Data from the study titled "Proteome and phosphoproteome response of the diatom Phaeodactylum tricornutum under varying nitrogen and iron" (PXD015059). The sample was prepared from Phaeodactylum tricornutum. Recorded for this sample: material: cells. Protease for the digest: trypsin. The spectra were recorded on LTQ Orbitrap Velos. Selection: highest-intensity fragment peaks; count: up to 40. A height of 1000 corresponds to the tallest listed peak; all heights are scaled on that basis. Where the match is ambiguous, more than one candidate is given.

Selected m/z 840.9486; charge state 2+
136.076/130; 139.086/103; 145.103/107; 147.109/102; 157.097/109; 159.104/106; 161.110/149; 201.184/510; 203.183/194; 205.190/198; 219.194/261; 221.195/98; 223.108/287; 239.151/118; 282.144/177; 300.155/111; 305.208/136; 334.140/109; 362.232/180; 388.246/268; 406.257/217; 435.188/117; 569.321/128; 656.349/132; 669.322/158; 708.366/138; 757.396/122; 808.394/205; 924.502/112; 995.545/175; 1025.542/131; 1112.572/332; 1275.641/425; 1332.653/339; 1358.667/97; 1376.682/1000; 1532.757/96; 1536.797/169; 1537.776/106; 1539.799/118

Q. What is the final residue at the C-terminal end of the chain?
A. G, glycine.

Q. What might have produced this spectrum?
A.
1. (itraq8)-TYSTVRPTTFFG [0.99]

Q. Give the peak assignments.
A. 223.108 (y(2)) | 669.322 (y(6)) | 924.502 (y(8)) | 1025.542 (y(9)) | 1112.572 (y(10)) | 1275.641 (y(11)) | 406.257 (b(1)) | 569.321 (b(2)) | 656.349 (b(3)) | 757.396 (b(4)) | 808.394 (y(7)-NH3) | 995.545 (b(6)-NH3) | 282.144 (int. PTT-H2O) | 300.155 (int. PTT) | 136.076 (imm Y)

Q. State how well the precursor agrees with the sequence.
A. Theoretical m/z = 840.9486, thus error = 0.0 ppm.

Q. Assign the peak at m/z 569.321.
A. Ion: b(2). m/z: 569.321. Corresponds to the first 2 residues (TY), charge 1+.